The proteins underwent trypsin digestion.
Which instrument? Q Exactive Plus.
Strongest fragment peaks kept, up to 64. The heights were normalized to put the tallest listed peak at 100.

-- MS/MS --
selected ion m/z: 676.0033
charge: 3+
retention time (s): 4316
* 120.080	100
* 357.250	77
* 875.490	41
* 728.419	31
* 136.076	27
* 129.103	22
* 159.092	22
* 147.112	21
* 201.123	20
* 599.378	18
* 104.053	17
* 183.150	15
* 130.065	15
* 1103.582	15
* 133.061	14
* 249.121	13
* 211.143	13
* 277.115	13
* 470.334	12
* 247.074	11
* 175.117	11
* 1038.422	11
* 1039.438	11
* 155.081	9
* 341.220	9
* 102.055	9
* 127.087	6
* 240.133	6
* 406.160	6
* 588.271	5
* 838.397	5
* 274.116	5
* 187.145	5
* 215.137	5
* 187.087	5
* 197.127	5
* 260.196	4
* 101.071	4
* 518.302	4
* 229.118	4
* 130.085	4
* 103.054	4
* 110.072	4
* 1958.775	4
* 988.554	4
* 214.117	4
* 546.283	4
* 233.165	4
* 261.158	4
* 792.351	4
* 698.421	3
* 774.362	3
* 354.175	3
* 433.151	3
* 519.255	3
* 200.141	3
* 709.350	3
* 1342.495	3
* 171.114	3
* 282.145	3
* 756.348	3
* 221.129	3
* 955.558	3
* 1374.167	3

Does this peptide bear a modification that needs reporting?
No reportable modification.

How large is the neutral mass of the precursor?
2024.988 Da, which is the difference m/z − 1.00728 multiplied by 3.

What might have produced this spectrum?
EKNFSWMDIFEEIPIK (confidence 0.99)

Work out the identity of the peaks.
102.06 = a1, 104.05 = imm M, 120.08 = imm F, 129.10 = y1-H2O, 130.09 = y1-NH3, 147.11 = y1, 159.09 = imm W, 183.15 = IP-CO internal, 201.12 = DI-CO internal, 211.14 = IP internal, 229.12 = DI internal, 233.17 = IF-CO internal, 240.13 = b2-H2O, 247.07 = MD internal, 249.12 = FE-CO internal, 260.20 = y2, 261.16 = IF internal, 274.12 = SW internal, 277.12 = FE internal, 354.18 = b3-H2O, 357.25 = y3, 406.16 = FEE internal, 433.15 = WMD internal, 470.33 = y4, 519.26 = b4, 588.27 = b5-H2O, 599.38 = y5, 728.42 = y6, 774.36 = b6-H2O, 875.49 = y7, 988.55 = y8, 1038.42 = b8, 1103.58 = y9

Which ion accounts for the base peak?
m/z 120.080 is due to imm F, that is, the immonium ion of phenylalanine.

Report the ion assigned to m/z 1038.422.
m/z 1038.422 = b8; the first 8 residues (EKNFSWMD), charge 1+.

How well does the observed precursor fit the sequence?
With a calculated m/z of 676.0045, the error comes to -1.8 ppm.

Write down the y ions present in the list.
y1, y2, y3, y4, y5, y6, y7, y8 and y9.